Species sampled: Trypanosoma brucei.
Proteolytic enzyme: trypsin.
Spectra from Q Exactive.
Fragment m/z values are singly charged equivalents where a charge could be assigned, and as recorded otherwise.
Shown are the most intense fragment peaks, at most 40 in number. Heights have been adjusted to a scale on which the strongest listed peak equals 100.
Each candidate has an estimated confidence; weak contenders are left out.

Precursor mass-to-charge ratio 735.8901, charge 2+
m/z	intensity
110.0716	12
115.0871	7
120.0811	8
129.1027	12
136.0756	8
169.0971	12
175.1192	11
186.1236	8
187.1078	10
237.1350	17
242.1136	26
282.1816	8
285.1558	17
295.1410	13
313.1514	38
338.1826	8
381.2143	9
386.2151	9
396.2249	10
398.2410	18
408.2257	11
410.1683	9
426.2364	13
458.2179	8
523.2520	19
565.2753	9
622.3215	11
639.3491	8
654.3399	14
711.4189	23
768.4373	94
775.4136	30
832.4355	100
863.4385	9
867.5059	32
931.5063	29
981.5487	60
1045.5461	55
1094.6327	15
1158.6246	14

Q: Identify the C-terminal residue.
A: Arginine [R].

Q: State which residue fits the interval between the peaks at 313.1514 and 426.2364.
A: The observed gap, 113.0850, agrees with the residue mass of leucine or isoleucine (L/I), 113.0841.

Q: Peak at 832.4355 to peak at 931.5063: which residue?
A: Delta = 99.0708; match: valine (V) (residue mass 99.0684).

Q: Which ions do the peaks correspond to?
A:
y1 175.1192
y5 565.2753
y7 775.4136
y8 832.4355
y9 931.5063
y10 1045.5461
y11 1158.6246
b3 242.1136
b4 313.1514
b5 426.2364
b7 639.3491
y7-CH4SO 711.4189
y8-CH4SO 768.4373
y9-CH4SO 867.5059
y10-CH4SO 981.5487
y11-CH4SO 1094.6327
b4-H2O 295.1410
b5-H2O 408.2257
b6-NH3 523.2520
b7-NH3 622.3215
a4 285.1558
a5 398.2410
PA internal 169.0971
PAL internal 282.1816
PALN internal 396.2249

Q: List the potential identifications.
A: SGPALNVGPIATAM[+15.9949]R
How sure: 0.99
Other candidates: -

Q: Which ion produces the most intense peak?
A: m/z 832.4355, ion y8, the last 8 residues (GPIATAMR), charge 1+.

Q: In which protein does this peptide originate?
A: Kinesin-like protein (Tb10.61.1750, Q388B7), residues 394 to 408.

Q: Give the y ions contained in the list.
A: y1, y5, y7, y8, y9, y10 and y11.

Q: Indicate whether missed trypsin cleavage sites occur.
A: No missed cleavages.